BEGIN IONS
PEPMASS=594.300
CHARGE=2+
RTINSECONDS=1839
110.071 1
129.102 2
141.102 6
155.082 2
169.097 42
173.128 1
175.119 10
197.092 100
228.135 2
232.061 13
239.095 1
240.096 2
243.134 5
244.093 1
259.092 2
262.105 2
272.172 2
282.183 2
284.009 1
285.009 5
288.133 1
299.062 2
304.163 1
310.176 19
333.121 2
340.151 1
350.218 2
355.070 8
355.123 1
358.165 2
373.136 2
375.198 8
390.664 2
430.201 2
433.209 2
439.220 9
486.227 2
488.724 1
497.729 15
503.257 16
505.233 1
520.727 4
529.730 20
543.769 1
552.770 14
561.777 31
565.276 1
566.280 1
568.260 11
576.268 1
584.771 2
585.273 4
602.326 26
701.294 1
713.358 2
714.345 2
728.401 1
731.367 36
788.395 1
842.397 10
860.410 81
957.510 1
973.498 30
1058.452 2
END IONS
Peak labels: 175.119 y1+, 197.092 b2-H2O+, 228.135 internal VQ, 243.134 internal IE, 259.092 internal EE, 304.163 y2+, 310.176 b3-H2O+, 375.198 y3+, 439.220 b4-H2O+, 486.227 y4-NH3+, 503.257 y4+, 568.260 b5-H2O+, 602.326 y5+, 713.358 y6-H2O+, 714.345 y6-NH3+, 731.367 y6+, 842.397 y7-H2O+, 860.410 y7+, 973.498 y8+
Rank 1: [Acetyl]-TAIEEVQAER [firm, 99%]
Calculated mass: 1186.5830 Da; Intensity explained: 63%; Bonds covered: 8 of 9; Species: Homo sapiens

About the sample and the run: The sample material stems from Homo sapiens. Peptides were generated by digestion with trypsin. Fragmentation = HCD.